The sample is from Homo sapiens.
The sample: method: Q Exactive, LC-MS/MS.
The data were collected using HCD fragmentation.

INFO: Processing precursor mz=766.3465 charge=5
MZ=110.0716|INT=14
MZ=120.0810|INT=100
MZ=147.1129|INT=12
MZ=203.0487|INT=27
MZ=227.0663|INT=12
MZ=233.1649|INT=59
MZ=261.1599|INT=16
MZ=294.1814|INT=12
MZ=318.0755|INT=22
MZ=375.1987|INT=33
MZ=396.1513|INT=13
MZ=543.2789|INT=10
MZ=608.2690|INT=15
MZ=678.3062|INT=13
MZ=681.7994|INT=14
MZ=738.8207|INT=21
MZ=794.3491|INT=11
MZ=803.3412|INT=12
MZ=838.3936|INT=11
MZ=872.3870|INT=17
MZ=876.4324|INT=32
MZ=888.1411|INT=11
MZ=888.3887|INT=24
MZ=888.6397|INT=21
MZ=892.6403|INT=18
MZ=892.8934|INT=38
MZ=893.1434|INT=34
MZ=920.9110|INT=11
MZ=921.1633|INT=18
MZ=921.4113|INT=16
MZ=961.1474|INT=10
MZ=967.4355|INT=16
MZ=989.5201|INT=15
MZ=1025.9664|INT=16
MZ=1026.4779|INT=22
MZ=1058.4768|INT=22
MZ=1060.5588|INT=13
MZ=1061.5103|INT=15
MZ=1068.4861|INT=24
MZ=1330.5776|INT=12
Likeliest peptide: FLEEHPGGEEVLREQAGGDATENFEDVGHSTDARE
ID confidence: probable
Also possible: none
PTMs: none
Matched intensity: 39%
Backbone bonds with an ion: 8 of 34
From protein: Cytochrome b5 (CYB5A, P00167)
Location: 40-74
Measured neutral mass: 3826.696 Da
What each peak is:
- y3+, 375.1987
- y6+, 678.3062
- y8+, 872.3870
- y11++, 608.2690
- y12++, 681.7994
- y13++, 738.8207
- y14++, 803.3412
- b2+, 261.1599
- a2+, 233.1649
- internal-EEH, 396.1513
- immonium H, 110.0716
- immonium F, 120.0810